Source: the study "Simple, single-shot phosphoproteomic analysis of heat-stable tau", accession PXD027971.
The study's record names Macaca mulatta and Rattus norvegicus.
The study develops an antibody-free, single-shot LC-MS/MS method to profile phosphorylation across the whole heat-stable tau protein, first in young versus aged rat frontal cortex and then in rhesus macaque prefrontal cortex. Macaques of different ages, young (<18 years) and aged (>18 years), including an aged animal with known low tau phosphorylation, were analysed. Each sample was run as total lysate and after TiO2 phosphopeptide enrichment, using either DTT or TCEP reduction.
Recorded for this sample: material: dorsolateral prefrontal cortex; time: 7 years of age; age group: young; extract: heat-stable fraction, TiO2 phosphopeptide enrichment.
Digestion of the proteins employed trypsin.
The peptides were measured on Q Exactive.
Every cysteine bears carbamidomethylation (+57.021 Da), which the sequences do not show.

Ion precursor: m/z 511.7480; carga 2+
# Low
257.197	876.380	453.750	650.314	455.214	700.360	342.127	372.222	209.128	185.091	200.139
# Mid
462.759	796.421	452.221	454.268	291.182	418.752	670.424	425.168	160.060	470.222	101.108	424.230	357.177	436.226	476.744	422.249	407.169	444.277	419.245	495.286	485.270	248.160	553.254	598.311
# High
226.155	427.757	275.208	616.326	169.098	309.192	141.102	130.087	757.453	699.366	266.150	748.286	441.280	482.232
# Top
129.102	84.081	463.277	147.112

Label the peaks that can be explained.
- 147.112: y1 +K
- 275.208: y2 +K
- 616.326: y5 +PED
- 226.155: b2 +KP
- 407.169: b3 +T[Phospho]
- 748.286: b6 +PED
- 876.380: b7 +K
- 129.102: y1-H2O
- 130.087: y1-NH3
- 257.197: y2-H2O
- 372.222: y3-H2O
- 598.311: y5-H2O
- 699.366: y6-H3PO4
- 796.421: y7-H3PO4
- 209.128: b2-NH3
- 309.192: b3-H3PO4
- 650.314: b6-H3PO4
- 101.108: a1
- 462.759: parent-H3PO4++
- 342.127: int. PED
- 470.222: int. PEDK
- 84.081: imm K-NH3

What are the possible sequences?
* KPT[Phospho]PEDKK	95%

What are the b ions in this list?
b2, b3, b6 and b7.

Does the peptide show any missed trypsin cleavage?
1, namely after K7.

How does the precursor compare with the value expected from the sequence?
The mass error is -3.0 ppm, as the calculated m/z is 511.7495.